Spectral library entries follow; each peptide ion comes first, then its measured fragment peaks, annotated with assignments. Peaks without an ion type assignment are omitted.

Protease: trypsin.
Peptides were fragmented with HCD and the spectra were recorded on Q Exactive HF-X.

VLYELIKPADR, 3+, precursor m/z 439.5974
(136.078 0.56) [Y immonium]  (175.122 0.50) [y1]  (185.168 1.00) [a2]
(213.163 0.26) [b2]  (215.142 0.05) [int. EL-CO]  (226.159 0.06) [int. KP]
(242.191 0.09) [int. IK]  (243.137 0.08) [int. EL]  (249.163 0.25) [int. LY-CO]
(265.122 0.29) [int. YE-CO]  (277.159 0.18) [int. LY]  (293.117 0.69) [int. YE]
(293.674 0.08) [y5++]  (406.203 0.58) [int. LYE]  (406.759 0.26) [y7++]
(458.242 0.96) [y4]  (462.274 0.10) [y8-H2O++]  (471.281 0.29) [y8++]
(519.291 0.11) [int. LYEL]  (552.814 0.89) [y9++]  (586.339 0.63) [y5]
(609.357 0.35) [y10++]  (699.425 0.43) [y6]  (812.511 0.33) [y7]
(941.558 0.14) [y8]
Probability: 0.99

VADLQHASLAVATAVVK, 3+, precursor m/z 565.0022
(110.073 0.14) [H immonium]  (129.104 0.21) [y1-H2O]  (130.088 0.09) [y1-NH3]
(143.120 0.89) [a2]  (147.115 0.21) [y1]  (171.115 0.57) [b2]
(201.126 0.12) [int. SL]  (229.122 0.09) [int. DL]  (246.184 0.28) [y2]
(258.148 0.11) [a3]  (272.164 0.10) [int. ASL]  (286.144 1.00) [b3]
(300.159 0.09) [int. ADL]  (343.202 0.16) [int. ASLA]  (345.254 0.10) [y3]
(371.236 0.15) [y8-NH3++]  (399.229 0.31) [b4]  (411.714 0.07) [b8++]
(416.296 0.10) [y4]  (468.255 0.09) [b9++]  (494.241 0.11) [int. DLQH]
(517.344 0.19) [y5]  (583.857 0.23) [y12++]  (588.380 0.60) [y6]
(639.376 0.09) [y13-NH3++]  (687.449 0.37) [y7]  (704.427 0.11) [y14++]
(753.434 0.08) [y15-NH3++]  (758.490 0.27) [y8]  (761.943 0.53) [y15++]
(797.464 0.52) [y16++]  (804.410 0.09) [b8-H2O]  (822.421 0.18) [b8]
(871.572 0.09) [y9]  (917.498 0.09) [b9-H2O]  (935.504 0.13) [b9]
(958.607 0.25) [y10]  (1006.545 0.27) [b10]  (1029.646 0.20) [y11]
(1166.706 0.10) [y12]
Probability: 0.99

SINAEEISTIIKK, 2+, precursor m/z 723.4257
(129.104 0.07) [y1-H2O]  (147.115 0.06) [y1]  (173.131 0.78) [a2]
(201.126 1.00) [b2]  (275.212 0.07) [y2]  (310.217 0.06) [int. TII-H2O]
(315.133 0.04) [int. NAE]  (315.171 0.15) [b3]  (328.228 0.07) [int. TII]
(386.208 0.06) [b4]  (388.298 0.05) [y3]  (415.262 0.05) [int. ISTI]
(444.177 0.03) [int. NAEE]  (623.366 0.12) [y11++]  (689.465 0.11) [y6]
(714.917 0.03) [precursor-NH3++]  (802.557 0.09) [y7]  (931.597 0.11) [y8]
(1060.643 0.12) [y9]  (1131.681 0.08) [y10]  (1228.697 0.03) [y11-NH3]
(1245.721 0.12) [y11]
Probability: 0.99

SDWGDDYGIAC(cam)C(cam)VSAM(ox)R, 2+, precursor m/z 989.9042
(136.078 0.06) [Y immonium]  (159.094 0.82) [W immonium]  (175.122 0.14) [y1]
(203.070 0.05) [b2]  (244.112 0.04) [int. WG]  (302.119 0.05) [int. DW]
(322.159 0.11) [y2]  (329.198 0.05) [y3-CH4SO]  (336.125 0.04) [int. DYG]
(359.140 0.16) [int. DWG]  (371.141 0.06) [b3-H2O]  (389.152 0.12) [b3]
(393.198 0.15) [y3]  (416.231 0.14) [y4-CH4SO]  (428.162 0.04) [b4-H2O]
(446.173 0.15) [b4]  (451.153 0.06) [int. GDDY]  (474.169 0.30) [int. DWGD]
(480.231 0.50) [y4]  (515.302 0.04) [y5-CH4SO]  (543.189 0.05) [b5-H2O]
(561.202 0.11) [b5]  (579.300 0.11) [y5]  (658.221 0.14) [b6-H2O]
(675.334 0.08) [y6-CH4SO]  (676.228 0.13) [b6]  (739.334 0.21) [y6]
(811.302 0.05) [a7]  (821.286 0.08) [b7-H2O]  (835.366 0.20) [y7-CH4SO]
(839.296 0.13) [b7]  (878.306 0.09) [b8-H2O]  (888.875 0.05) [y15++]
(889.373 0.07) [y15++ isotope]  (896.319 0.15) [b8]  (899.366 0.43) [y7]
(906.405 0.51) [y8-CH4SO]  (970.404 1.00) [y8]  (981.405 0.06) [a9]
(1009.404 0.11) [b9]  (1019.492 0.09) [y9-CH4SO]  (1076.514 0.35) [y10-CH4SO]
(1083.491 0.16) [y9]  (1140.513 0.58) [y10]  (1239.578 0.11) [y11-CH4SO]
(1303.580 0.17) [y11]  (1354.605 0.06) [y12-CH4SO]  (1418.605 0.08) [y12]
(1526.656 0.06) [y14-CH4SO]  (1533.631 0.05) [y13]  (1590.658 0.09) [y14]
Probability: 0.99